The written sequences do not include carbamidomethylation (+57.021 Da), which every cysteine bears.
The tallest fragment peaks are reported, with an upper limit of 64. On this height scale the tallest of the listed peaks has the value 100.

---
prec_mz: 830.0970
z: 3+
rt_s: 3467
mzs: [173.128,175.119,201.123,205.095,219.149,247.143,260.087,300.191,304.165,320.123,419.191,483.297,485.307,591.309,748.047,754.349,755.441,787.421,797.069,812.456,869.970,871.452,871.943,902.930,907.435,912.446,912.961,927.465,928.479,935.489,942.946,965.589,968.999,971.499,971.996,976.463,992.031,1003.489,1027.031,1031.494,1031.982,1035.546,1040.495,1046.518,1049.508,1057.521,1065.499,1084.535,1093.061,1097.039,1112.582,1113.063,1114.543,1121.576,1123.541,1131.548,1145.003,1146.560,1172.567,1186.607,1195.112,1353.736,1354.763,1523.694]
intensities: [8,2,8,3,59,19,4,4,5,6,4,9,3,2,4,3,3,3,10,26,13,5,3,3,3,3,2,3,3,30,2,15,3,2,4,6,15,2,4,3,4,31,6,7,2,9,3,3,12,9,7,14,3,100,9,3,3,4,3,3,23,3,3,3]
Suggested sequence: VFGDSLMDNRPAGYPLNRPIQK
Confidence in the match: near certain
Chemical formula: C110H174N32O32S | Theoretical neutral mass: 2487.2693 Da | Bond coverage: 10 of 21 | Protein match: Uncharacterized protein (100118565, A0A7M6UW47) | Protein positions: 635-656 | Species: Nasonia vitripennis | Observed mass: 2487.269 Da | Order not fixed by the main ion series: N9-Y14, P15-R18, P19-K22
Interpreted peaks:
173.128 internal SL-CO
201.123 internal SL
205.095 internal FG
219.149 a2
247.143 b2
260.087 internal GDS
304.165 b3
320.123 internal FGD
419.191 b4
483.297 y8 2+
485.307 y4
748.047 y20 3+
797.069 y21 3+
812.456 y14 2+
869.970 y15 2+
935.489 y16 2+
965.589 y8
992.031 y17 2+
1027.031 y18-NH3 2+
1035.546 y18 2+
1093.061 y19 2+
1113.063 y20-NH3 2+
1121.576 y20 2+
1195.112 y21 2+
1523.694 b14

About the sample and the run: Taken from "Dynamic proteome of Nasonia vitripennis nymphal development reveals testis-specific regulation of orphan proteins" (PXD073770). The sample was prepared from Nasonia vitripennis. enzyme=trypsin. Spectra were acquired on Q Exactive HF.